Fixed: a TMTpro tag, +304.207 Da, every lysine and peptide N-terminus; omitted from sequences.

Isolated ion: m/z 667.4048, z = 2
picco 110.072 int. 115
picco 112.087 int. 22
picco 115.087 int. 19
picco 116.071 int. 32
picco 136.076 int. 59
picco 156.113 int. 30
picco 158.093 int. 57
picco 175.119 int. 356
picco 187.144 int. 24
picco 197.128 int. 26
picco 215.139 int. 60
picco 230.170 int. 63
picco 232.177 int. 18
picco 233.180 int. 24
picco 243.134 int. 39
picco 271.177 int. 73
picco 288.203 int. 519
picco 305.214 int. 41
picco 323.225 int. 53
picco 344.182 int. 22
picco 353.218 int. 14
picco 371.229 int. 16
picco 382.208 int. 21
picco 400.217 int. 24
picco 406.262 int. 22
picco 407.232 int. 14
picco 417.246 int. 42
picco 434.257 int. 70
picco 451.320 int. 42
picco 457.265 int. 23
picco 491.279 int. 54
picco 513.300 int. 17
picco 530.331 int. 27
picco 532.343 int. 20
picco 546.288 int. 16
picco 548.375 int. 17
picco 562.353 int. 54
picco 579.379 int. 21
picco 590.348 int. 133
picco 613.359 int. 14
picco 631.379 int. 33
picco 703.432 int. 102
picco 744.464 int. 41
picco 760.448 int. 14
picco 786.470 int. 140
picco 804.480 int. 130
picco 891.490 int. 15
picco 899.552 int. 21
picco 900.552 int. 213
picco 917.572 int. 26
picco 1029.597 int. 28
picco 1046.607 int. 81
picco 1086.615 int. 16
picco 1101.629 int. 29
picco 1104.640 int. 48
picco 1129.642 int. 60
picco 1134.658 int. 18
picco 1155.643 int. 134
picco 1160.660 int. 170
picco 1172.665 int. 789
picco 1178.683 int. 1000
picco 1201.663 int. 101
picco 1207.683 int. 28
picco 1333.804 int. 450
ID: Q(deam)GVLTLEIR
Confidence: 0.99
Chemical formula: C53[13C]7H105N13[15N]2O18
Theoretical neutral mass: 1332.7938 Da
Mass error: +1.0 ppm
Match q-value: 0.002
From protein: Myosin-binding protein C, cardiac-type (MYBPC3, Q14896)
Protein positions: 1233-1241
Protein's organism: Homo sapiens
Peak labels: y2 at 288.203 | precursor at 1333.804 | y1 at 175.119 | y8 at 900.552 | b5-H2O at 786.470 | b3 at 590.348 | b5 at 804.480 | b4 at 703.432 | b7 at 1046.607 | y2-NH3 at 271.177 | b1 at 434.257 | y1-NH3 at 158.093 | a3 at 562.353 | b2 at 491.279 | y3 at 417.246 | cleaved tag at 305.214 | y6 at 744.464 | y5 at 631.379 | y4 at 530.331 | b6 at 917.572 | y3-NH3 at 400.217 | int. LTLE at 457.265 | int. TLE at 344.182 | a1 at 406.262 | R-NH3 immonium at 112.087 | b6-H2O at 899.552 | y4-NH3 at 513.300 | int. GVLT at 371.229

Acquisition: In terms of species, the sample is from Homo sapiens. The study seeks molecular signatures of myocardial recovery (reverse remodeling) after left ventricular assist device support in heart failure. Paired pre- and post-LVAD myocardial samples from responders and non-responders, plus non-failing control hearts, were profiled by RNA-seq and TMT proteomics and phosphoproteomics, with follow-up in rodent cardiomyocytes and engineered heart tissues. Peptides were generated by digestion with trypsin. For these measurements the instrument was Q Exactive HF-X. The software merged each recognised isotope cluster into one peak at charge 1.